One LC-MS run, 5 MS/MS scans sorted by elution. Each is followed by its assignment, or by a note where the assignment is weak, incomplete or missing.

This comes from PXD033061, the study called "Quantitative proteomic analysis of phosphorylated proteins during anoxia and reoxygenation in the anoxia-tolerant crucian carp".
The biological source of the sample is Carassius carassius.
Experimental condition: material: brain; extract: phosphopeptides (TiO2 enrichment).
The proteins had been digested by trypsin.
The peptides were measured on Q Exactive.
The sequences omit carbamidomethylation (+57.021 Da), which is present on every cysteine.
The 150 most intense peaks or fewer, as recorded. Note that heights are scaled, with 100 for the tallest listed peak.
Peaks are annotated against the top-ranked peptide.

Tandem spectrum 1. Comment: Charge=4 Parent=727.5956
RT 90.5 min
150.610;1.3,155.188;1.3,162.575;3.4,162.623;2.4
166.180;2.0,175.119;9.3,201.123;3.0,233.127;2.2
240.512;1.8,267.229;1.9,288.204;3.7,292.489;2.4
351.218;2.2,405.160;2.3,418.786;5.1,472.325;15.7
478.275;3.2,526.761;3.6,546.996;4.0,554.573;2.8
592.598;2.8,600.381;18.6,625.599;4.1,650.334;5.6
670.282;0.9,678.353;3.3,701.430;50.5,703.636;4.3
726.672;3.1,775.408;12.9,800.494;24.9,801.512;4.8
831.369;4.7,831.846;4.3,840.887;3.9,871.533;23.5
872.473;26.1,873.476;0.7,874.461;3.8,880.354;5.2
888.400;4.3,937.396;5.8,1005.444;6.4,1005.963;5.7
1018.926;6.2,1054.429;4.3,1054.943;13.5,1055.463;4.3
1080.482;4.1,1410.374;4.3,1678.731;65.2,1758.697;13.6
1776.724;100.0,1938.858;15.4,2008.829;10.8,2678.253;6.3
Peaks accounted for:
- 175.119: y1
- 201.123: int. VT
- 288.204: y2
- 351.218: y6 2+
- 472.325: y4
- 526.761: b8 2+
- 554.573: b13 3+
- 600.381: y5
- 701.430: y6
- 800.494: y7
- 871.533: y8
- 880.354: b14-NH3 2+
- 888.400: b15-H3PO4 2+
- 937.396: b15 2+
- 1005.444: b17-H3PO4 2+
- 1018.926: b16 2+
- 1054.429: b17 2+
- 1678.731: b14-H3PO4
- 1758.697: b14-H2O
- 1776.724: b14
- 1938.858: b16-H3PO4
Match: KGYFEDRRPS(+79.97)ANCDPYAVTQALIR
Reliability: 90%
Bonds covered: 11 of 23; Order taken from the database: K1-R8, P9-C13, A21-L22

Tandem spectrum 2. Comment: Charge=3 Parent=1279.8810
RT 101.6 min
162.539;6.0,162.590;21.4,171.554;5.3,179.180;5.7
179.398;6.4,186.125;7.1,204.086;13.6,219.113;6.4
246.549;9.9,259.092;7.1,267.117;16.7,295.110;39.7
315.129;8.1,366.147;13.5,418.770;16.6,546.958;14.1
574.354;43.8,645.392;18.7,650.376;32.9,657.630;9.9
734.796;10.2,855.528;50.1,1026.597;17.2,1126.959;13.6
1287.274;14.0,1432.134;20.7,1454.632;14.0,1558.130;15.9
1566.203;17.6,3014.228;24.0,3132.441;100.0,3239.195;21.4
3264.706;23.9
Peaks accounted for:
- 267.117: a2
- 295.110: b2
- 315.129: int. AEN
- 366.147: b3
- 574.354: y5
- 645.392: y6
- 855.528: y8
- 1026.597: y10
- 1566.203: y29-H3PO4 2+
Match: YMAENPTAGLTQEEDEEEVDYDS(+79.97)DGNPIAPTTKK
Reliability: 30%
Alternatives: YMAENPTAGLT(+79.97)QEEDEEEVDYDSDGNPIAPTTKK (prob. 15%); YMAENPT(+79.97)AGLTQEEDEEEVDYDSDGNPIAPTTKK (prob. 15%)
The peaks do not settle the modification site.

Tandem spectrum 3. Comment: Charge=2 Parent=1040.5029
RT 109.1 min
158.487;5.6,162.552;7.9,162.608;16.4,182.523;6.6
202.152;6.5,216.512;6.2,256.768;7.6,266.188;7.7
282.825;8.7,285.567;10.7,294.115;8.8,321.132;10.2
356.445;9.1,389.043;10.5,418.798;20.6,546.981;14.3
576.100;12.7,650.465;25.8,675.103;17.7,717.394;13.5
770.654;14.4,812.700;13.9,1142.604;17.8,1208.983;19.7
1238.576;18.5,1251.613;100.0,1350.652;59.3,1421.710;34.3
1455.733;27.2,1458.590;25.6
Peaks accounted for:
- 717.394: y6
- 1251.613: y11
- 1350.652: y12
- 1421.710: y13
Match: GTGGVDTAAVGNTFDISNLDR
Reliability: 60%

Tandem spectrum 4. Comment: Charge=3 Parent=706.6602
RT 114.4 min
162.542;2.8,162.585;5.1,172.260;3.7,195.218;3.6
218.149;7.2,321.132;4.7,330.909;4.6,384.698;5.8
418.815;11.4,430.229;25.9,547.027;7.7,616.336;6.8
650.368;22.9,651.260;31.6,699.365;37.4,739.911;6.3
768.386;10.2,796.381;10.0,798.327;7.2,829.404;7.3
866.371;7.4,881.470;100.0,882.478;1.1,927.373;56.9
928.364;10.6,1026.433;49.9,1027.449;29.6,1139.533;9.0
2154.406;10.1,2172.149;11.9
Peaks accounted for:
- 218.149: y2
- 384.698: y8-H3PO4 2+
- 430.229: y4
- 651.260: b6
- 699.365: y7
- 768.386: y8-H3PO4
- 798.327: b7
- 866.371: y8
- 881.470: y9-H3PO4
- 882.478: y9-H3PO4 isotope
- 927.373: b8
- 1026.433: b9
- 1139.533: b10
Match: RAS(+79.97)GQAFEVILS(+79.97)PTAPDAK
Reliability: 99%
Bonds covered: 9 of 18; Order taken from the database: R1-A6, P13-A15, P16-D17, A18-K19

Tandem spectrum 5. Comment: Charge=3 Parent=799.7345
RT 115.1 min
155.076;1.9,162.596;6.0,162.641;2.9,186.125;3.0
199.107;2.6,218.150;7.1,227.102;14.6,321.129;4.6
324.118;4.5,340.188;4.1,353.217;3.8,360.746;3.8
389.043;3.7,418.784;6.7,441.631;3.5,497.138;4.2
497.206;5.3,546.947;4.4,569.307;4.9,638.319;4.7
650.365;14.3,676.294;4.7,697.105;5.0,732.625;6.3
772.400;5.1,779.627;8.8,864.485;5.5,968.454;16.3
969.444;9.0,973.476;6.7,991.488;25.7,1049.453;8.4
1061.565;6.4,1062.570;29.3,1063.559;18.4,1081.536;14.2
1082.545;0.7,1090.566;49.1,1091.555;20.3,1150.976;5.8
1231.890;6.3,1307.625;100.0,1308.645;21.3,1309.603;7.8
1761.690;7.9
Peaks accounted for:
- 199.107: int. PE-CO
- 218.150: y2
- 227.102: int. PE
- 340.188: int. PEL
- 968.454: y8
- 973.476: b9-H2O
- 991.488: b9
- 1062.570: a10
- 1081.536: y9
- 1082.545: y9 isotope
- 1090.566: b10
- 1307.625: y11
Match: GSQQYRALSVPELTQQMFDAK
Reliability: 90%
Bonds covered: 5 of 20; Order taken from the database: G1-S9, P11-E12, T14-D19, A20-K21